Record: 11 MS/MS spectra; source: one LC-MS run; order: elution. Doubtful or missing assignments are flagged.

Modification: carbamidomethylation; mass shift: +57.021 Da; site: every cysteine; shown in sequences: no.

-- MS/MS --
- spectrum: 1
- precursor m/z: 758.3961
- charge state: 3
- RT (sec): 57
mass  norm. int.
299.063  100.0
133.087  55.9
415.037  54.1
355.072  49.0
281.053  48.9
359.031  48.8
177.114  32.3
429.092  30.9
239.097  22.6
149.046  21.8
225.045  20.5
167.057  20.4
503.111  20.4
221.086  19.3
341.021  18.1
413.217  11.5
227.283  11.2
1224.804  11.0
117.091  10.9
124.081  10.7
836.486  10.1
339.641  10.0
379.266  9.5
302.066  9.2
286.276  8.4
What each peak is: -
Candidate: none found
Neutral mass: 2272.166 Da

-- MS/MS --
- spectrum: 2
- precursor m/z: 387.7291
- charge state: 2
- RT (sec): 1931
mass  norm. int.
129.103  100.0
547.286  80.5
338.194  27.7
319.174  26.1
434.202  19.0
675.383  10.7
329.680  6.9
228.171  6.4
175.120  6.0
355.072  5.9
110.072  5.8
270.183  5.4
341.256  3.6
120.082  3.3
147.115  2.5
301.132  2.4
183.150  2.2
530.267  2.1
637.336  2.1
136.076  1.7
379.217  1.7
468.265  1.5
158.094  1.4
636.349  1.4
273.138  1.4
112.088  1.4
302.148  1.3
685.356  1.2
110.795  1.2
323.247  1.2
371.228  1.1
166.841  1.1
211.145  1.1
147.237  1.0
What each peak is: 175.120 = y1 +R | 319.174 = y3 +GS | 434.202 = y4 +D | 547.286 = y5 +L | 675.383 = y6 +K | 338.194 = y6++ | 228.171 = b2 +VK | 341.256 = b3 +L | 158.094 = y1-NH3 | 302.148 = y3-NH3 | 329.680 = y6-NH3++ | 211.145 = b2-NH3 | 323.247 = b3-H2O | 379.217 = parent-NH3++ | 112.088 = immonium R-NH3
Candidate: VKLDGSR
Posterior probability: 0.85
Mods: none
Precursor error: +5.3 ppm
Matched intensity: 58%
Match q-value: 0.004
Neutral mass: 773.444 Da

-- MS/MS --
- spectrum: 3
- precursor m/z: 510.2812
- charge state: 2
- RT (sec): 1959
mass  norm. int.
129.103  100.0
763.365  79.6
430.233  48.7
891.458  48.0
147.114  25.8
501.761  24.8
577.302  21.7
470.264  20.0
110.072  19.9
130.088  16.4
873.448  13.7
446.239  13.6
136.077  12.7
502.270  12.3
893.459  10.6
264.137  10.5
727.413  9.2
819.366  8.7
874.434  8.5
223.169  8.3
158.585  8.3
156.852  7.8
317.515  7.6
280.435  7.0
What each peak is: 147.114 = y1 +K | 430.233 = y4 +PGE | 577.302 = y5 +F | 763.365 = y7 +GE | 891.458 = y8 +K | 446.239 = y8++ | 873.448 = b8 | 129.103 = y1-H2O | 130.088 = y1-NH3 | 874.434 = y8-NH3 | 501.761 = parent-NH3++
Candidate: KKGEFPGEK
Posterior probability: 0.90
Mods: none
Precursor error: +3.0 ppm
Matched intensity: 74%
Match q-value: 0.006
Neutral mass: 1018.548 Da

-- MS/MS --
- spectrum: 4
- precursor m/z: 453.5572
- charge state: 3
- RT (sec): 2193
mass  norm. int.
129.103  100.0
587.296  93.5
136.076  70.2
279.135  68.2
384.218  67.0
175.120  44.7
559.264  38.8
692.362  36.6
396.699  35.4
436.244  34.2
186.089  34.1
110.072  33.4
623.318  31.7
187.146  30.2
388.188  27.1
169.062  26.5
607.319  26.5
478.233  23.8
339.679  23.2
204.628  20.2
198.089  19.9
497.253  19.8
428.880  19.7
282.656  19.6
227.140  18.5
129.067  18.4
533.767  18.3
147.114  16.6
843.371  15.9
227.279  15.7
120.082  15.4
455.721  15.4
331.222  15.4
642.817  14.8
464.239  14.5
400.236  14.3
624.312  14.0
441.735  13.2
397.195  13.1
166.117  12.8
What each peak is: 175.120 = y1 +R | 331.222 = y2 +R | 166.117 = y2++ | 384.218 = y6++ | 441.735 = y7++ +D | 587.296 = y9++ +YQ | 186.089 = b2 +GQ | 497.253 = y8-NH3++ | 642.817 = y10-NH3++ | 169.062 = b2-NH3 | 110.072 = immonium H | 136.076 = immonium Y
Candidate: GQYQDHAIDRR
Posterior probability: 0.65
Neutral mass: 1357.650 Da

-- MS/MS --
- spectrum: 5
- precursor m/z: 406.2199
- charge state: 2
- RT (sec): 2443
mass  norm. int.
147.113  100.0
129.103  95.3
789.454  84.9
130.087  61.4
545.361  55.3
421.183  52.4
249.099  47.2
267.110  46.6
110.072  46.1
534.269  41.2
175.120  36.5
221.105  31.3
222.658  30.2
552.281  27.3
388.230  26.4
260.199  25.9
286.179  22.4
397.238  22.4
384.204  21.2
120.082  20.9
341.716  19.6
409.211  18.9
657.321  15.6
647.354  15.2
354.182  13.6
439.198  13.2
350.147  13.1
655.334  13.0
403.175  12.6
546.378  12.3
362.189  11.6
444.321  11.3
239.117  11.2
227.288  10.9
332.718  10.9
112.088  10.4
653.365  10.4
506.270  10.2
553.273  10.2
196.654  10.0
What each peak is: -
Candidate: unknown
Neutral mass: 810.425 Da

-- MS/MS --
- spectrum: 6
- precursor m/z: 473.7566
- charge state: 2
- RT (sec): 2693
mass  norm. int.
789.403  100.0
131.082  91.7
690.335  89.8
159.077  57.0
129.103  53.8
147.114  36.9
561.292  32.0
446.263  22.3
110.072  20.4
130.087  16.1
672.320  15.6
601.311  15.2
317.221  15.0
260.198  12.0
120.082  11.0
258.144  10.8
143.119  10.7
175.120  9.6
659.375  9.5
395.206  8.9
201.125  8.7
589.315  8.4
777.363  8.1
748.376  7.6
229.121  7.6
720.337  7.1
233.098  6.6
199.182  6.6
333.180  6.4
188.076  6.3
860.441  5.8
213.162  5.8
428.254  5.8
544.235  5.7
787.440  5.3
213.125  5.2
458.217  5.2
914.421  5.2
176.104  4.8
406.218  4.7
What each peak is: 147.114 = y1 +K | 260.198 = y2 +L | 317.221 = y3 +G | 446.263 = y4 +E | 129.103 = y1-H2O | 130.087 = y1-NH3 | 428.254 = y4-H2O
Candidate: ELAWEGLK via the M+1 peak
Posterior probability: 0.80
Neutral mass: 945.499 Da (M+1 peak)

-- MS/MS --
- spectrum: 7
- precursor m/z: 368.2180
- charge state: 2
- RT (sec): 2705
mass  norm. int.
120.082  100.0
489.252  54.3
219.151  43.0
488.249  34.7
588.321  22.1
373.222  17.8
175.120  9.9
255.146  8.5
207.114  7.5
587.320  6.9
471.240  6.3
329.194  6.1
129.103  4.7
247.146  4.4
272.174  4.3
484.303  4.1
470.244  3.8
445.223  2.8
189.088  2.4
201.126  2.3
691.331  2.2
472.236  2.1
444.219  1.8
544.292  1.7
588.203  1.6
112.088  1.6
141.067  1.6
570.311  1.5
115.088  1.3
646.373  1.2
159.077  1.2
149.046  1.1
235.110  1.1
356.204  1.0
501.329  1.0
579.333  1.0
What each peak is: 175.120 = y1 +R | 272.174 = y2 +P | 329.194 = y3 +G | 255.146 = y2-NH3 | 112.088 = immonium R-NH3
Candidate: AVVHGPR
Posterior probability: 0.30
Neutral mass: 734.421 Da

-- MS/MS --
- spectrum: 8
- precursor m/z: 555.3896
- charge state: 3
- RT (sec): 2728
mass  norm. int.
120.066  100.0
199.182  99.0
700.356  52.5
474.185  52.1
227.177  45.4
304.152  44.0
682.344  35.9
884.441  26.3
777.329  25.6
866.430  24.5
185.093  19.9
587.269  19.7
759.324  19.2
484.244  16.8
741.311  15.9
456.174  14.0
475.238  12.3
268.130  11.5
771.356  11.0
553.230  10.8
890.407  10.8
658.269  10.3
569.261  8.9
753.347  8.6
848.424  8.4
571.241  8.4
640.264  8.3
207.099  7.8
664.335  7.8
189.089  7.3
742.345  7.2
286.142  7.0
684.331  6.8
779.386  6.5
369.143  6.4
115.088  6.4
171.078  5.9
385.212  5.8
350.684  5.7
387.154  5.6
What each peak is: -
Candidate: unassigned
Neutral mass: 1663.147 Da

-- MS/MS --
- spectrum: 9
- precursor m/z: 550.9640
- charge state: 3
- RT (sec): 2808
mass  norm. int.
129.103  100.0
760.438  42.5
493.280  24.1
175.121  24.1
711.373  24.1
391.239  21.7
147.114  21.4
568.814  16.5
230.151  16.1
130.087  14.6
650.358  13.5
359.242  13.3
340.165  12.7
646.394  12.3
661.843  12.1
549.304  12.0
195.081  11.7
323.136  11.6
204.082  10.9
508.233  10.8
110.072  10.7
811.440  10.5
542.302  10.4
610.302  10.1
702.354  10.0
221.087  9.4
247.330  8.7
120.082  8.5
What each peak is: 147.114 = y1 +K | 391.239 = y3 +PF | 549.304 = y5 +SA | 650.358 = y6 +T | 661.843 = y12++ | 711.373 = y13++ +V | 230.151 = b2 +TK | 129.103 = y1-H2O | 130.087 = y1-NH3 | 702.354 = y13-H2O++ | 120.082 = immonium F
Candidate: TKVEATKNETSAPFK
Posterior probability: 0.90
Mods: none
Precursor error: +4.7 ppm
Matched intensity: 50%
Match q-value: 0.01
Neutral mass: 1649.870 Da

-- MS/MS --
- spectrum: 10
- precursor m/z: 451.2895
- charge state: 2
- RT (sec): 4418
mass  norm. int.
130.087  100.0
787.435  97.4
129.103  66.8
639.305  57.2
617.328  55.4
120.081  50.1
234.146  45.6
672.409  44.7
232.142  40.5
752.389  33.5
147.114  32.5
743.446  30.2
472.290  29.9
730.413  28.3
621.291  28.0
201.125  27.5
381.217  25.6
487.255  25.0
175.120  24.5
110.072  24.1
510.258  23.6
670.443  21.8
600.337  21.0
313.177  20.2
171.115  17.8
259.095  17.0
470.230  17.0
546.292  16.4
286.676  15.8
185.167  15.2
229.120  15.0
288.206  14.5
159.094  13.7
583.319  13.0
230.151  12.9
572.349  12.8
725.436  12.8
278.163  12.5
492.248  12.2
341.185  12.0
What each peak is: -
Candidate: not identified
Neutral mass: 900.564 Da

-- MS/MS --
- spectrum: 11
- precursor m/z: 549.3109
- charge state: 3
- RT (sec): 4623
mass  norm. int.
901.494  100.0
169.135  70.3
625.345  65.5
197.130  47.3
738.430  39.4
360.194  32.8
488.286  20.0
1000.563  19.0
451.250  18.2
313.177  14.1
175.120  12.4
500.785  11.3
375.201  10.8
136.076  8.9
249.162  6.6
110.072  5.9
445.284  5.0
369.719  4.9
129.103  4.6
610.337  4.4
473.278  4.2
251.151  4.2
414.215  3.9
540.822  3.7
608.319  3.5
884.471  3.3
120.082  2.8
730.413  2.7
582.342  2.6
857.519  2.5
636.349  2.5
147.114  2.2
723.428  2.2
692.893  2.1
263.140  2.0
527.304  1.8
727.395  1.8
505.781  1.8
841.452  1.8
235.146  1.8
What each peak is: -
Candidate: none found
Neutral mass: 1644.911 Da

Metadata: The sample derives from Homo sapiens. The proteins underwent trypsin digestion. Precursors were fragmented using HCD; instrument: Q Exactive.